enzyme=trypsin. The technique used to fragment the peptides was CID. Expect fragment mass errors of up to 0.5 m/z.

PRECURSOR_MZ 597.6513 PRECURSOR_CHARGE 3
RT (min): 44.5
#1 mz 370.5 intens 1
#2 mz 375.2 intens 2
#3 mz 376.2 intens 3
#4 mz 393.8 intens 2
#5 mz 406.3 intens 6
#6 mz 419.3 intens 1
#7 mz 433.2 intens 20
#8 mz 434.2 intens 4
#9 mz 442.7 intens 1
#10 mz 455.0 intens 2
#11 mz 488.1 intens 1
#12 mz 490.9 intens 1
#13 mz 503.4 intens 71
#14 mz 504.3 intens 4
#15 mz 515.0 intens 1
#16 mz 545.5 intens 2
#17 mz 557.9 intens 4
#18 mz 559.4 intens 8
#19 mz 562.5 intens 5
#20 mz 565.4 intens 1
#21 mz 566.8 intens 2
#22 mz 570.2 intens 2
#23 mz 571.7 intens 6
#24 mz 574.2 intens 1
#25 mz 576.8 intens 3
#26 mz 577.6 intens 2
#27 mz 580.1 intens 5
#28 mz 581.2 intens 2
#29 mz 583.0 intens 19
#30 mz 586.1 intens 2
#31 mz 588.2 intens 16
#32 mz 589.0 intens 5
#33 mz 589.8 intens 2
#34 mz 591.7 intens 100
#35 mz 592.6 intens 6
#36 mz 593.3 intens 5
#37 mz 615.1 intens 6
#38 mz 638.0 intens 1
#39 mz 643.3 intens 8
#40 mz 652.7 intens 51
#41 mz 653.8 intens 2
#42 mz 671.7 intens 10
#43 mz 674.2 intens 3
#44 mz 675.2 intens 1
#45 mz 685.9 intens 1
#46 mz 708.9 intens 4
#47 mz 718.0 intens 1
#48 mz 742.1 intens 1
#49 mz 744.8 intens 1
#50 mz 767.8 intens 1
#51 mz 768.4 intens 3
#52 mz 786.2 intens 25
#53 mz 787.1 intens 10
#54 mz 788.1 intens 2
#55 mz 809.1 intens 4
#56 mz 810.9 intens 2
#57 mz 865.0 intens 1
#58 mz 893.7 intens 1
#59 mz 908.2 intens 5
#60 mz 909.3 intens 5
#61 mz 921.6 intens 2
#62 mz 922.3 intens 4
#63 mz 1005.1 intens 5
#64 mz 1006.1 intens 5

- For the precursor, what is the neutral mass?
  1789.932 Da, from (m/z − 1.00728) × 3.

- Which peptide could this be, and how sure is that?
  * (+229.16)-EASAPTPPHWLAER - 0.99

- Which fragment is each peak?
  433.2: b7-H2O++; 503.4: y8++; 559.4: b9++; 588.2: b4; 589.0: b4 iso1; 591.7: precursor-H2O+++; 643.3: b10-H2O++; 652.7: b10++; 674.2: y5; 675.2: y5 iso1; 786.2: b6; 787.1: b6 iso1; 908.2: y7

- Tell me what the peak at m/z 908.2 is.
  The peak at m/z 908.2 is assigned to y7, which represents the last 7 residues (PHWLAER), charge 1+.

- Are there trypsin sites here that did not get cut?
  Missed sites: 0.

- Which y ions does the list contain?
  y5, y7 and y8.